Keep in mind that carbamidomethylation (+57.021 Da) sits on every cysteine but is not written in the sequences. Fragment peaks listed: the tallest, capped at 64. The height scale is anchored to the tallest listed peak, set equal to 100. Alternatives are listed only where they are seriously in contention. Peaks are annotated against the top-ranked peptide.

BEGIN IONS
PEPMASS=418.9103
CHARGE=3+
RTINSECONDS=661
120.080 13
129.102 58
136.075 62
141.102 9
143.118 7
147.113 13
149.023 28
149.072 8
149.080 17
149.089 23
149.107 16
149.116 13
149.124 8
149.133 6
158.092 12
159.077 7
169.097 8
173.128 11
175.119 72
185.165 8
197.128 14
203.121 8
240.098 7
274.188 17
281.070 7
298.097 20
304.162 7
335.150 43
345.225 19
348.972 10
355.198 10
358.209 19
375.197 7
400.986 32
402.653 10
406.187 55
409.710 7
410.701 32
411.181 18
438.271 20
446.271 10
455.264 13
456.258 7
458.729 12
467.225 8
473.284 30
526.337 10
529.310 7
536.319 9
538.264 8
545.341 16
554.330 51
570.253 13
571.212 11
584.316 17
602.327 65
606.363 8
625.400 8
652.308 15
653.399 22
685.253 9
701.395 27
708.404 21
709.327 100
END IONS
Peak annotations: y1-NH3 (158.092) | y1 (175.119) | y2 (274.188) | y3 (345.225) | internal TGPV (355.198) | b4 (358.209) | b5 (455.264) | y4-NH3 (456.258) | y4 (473.284) | a6 (526.337) | b6-H2O (536.319) | b6 (554.330) | y5-H2O (584.316) | y5 (602.327) | a7 (625.400) | b7 (653.399) | y6 (701.395)
Proposed peptide: KATGPVVEQAVR 99%
Modifications: none
Formula: C54H95N17O17
Calculated monoisotopic mass: 1253.7092 Da
Matched intensity: 32%
Bond coverage: 8 of 11
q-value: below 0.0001
Organism: Homo sapiens
Neutral mass: 1253.709 Da
Stretches of unproven order: K1-G4
Probable co-eluting peptide: CHLCNYACR (3+), giving b2 (298.097) | y2 (335.150) | y3 (406.187) | b3 (411.181) | b4 (571.212) | b5 (685.253)

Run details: Sample from Homo sapiens. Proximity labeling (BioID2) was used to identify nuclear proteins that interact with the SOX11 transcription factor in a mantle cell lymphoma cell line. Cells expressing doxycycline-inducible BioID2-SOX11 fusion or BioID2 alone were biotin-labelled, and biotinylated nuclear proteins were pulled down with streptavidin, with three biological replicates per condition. Experimental condition: strain: JVM2; material: nuclear protein extract; genotype: BioID2 only (control); treatment: doxycycline 0.1 ug/mL and biotin 50 uM; time: 24 h; extract: streptavidin pull-down of biotinylated proteins. For digestion, trypsin was used. Note that the data were acquired on Orbitrap Fusion Lumos with HCD fragmentation.